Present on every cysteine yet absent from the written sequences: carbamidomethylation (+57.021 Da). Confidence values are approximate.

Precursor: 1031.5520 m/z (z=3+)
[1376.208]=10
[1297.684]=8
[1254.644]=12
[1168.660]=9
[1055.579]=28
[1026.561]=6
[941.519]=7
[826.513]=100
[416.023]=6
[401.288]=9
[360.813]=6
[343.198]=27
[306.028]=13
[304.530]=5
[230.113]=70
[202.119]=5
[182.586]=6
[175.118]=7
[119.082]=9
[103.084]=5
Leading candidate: TQILEWAAERGPITSAAELNDPQSILLR
Confidence in the match: highly likely
Elemental formula: C136H222N38O44 | Explained intensity: 77% | Cleavages seen: 8 of 27 | Organism: Homo sapiens | Precursor neutral mass: 3091.634 Da | Order not shown by the fragments: T1-Q2, L4-E5, W6-E18, N20-D21, P22-I25
Fragment assignments: 175.118 y1, 401.288 y3, 826.513 y7, 1055.579 y9, 1168.660 y10, 1254.644 y23^2, 230.113 b2, 343.198 b3, 202.119 a2

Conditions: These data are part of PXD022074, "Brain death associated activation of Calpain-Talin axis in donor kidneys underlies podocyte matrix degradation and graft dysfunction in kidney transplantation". Sample organism: Homo sapiens. Conditions of this sample: run type: fraction series; material: kidney cortex biopsy, pooled; fraction: gel slice 09. Protein cleavage by trypsin. The mass spectrometer was Q Exactive HF.